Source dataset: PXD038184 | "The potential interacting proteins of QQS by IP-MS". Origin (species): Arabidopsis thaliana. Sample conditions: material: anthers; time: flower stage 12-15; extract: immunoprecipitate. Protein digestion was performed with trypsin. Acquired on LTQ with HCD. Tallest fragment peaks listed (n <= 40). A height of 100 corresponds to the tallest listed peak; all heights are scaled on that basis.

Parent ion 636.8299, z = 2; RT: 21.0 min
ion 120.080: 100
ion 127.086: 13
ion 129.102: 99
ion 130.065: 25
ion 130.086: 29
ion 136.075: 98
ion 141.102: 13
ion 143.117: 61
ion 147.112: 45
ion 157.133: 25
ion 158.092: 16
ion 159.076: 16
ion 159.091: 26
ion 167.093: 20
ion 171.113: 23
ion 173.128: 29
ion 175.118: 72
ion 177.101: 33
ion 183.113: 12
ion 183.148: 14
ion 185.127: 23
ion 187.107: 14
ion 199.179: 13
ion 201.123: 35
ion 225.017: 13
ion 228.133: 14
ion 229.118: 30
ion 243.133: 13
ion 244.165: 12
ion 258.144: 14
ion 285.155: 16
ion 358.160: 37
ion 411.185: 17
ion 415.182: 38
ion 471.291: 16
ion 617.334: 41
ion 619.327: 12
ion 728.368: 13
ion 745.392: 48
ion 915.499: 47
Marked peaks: 175.118 (y1+) | 617.334 (y5+) | 745.392 (y6+) | 915.499 (y8+) | 229.118 (b2+) | 358.160 (b3+) | 415.182 (b4+) | 158.092 (y1-NH3+) | 728.368 (y6-NH3+) | 201.123 (a2+)
Likeliest peptide: (fo)-SLEGLQTNVQR (good)
Modified residues: formylation on the N-terminus | Theoretical neutral mass: 1271.6470 Da | Error: -1.4 ppm | Explained intensity: 31% | Cleavages seen: 6 of 10 | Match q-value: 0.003 | Neutral mass: 1271.645 Da | Order taken from the database: S1-L2, T7-Q10